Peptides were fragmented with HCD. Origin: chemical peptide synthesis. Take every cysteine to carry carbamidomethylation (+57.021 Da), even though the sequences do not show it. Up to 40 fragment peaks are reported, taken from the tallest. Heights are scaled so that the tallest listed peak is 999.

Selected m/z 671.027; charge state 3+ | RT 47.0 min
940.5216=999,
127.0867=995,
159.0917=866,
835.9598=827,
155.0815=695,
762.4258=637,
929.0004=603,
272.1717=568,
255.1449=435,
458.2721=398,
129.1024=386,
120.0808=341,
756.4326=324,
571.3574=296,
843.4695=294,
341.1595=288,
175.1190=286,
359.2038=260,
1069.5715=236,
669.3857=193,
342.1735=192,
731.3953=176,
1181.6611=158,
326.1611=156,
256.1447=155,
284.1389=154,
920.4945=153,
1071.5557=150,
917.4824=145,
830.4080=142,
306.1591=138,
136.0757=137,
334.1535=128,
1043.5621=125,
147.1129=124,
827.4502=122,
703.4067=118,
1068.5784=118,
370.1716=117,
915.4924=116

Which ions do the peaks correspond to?
175.1190: y1+, 272.1717: y2+, 359.2038: y3+, 458.2721: y4+, 571.3574: y5+, 756.4326: y7+, 843.4695: y8+, 940.5216: y9+, 1068.5784: y10+, 1181.6611: y11+, 669.3857: y12++, 762.4258: y13++, 835.9598: y14++, 929.0004: y15++, 155.0815: b2+, 341.1595: b3+, 830.4080: b6+, 1071.5557: b8+, 255.1449: y2-NH3+, 342.1735: y3-NH3+, 827.4502: y14-NH3++, 920.4945: y15-NH3++, 127.0867: a2+, 1043.5621: a8+, 256.1447: internal PW-CO, 284.1389: internal PW, 306.1591: internal WF-CO, 334.1535: internal WF, 370.1716: internal QPSG, 120.0808: immonium F, 159.0917: immonium W

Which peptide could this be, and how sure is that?
1. GPWFWRLQPSGQLVSPR - 0.99

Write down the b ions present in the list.
b2, b3, b6 and b8.